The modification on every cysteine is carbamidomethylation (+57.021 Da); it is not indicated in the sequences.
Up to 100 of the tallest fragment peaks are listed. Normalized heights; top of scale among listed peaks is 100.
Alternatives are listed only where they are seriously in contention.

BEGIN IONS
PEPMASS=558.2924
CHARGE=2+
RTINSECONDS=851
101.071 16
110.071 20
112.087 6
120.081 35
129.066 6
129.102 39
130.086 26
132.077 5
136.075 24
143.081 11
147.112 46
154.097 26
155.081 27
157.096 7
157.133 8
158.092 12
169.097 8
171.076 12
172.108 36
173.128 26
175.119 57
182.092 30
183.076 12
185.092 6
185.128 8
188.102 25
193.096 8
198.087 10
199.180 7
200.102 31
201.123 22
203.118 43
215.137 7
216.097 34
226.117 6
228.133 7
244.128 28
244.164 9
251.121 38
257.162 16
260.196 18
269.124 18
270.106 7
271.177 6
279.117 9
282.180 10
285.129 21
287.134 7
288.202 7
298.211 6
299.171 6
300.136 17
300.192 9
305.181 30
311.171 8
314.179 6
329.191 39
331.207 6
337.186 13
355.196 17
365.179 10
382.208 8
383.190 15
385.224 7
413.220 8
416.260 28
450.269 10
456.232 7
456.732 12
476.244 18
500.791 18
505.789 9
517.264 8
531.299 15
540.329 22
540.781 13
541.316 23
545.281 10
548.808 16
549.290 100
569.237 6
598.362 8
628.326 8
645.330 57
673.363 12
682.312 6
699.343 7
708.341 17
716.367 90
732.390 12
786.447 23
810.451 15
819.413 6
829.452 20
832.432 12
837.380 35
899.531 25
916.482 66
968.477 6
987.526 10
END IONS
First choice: QASLANDQLR
How sure: almost certain
Alternatives: none
PTMs: none
Chemical formula: C45H78N16O17
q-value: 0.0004
Observed mass: 1114.570 Da
Assignments: 101.07 a1 | 112.09 immonium R-17 | 158.09 y1-17 | 172.11 a2 | 175.12 y1 | 182.09 b2-18 | 183.08 b2-17 | 200.10 b2 | 269.12 b3-18 | 270.11 b3-17 | 271.18 y2-17 | 287.13 b3 | 288.20 y2 | 299.17 int(LAN) | 382.21 b4-18 | 383.19 b4-17 | 416.26 y3 | 549.29 p-18(2+) | 645.33 y5 | 682.31 b7-18 | 699.34 y6-17 | 716.37 y6 | 829.45 y7 | 916.48 y8 | 987.53 y9

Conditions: organism=Arabidopsis thaliana. Conditions of this sample: material: anthers; time: flower stage 12-15; genotype: QQS overexpression (35S:QQS-GFP); extract: anti-GFP immunoprecipitation. Digestion enzyme: trypsin. Which instrument and fragmentation? LTQ and HCD.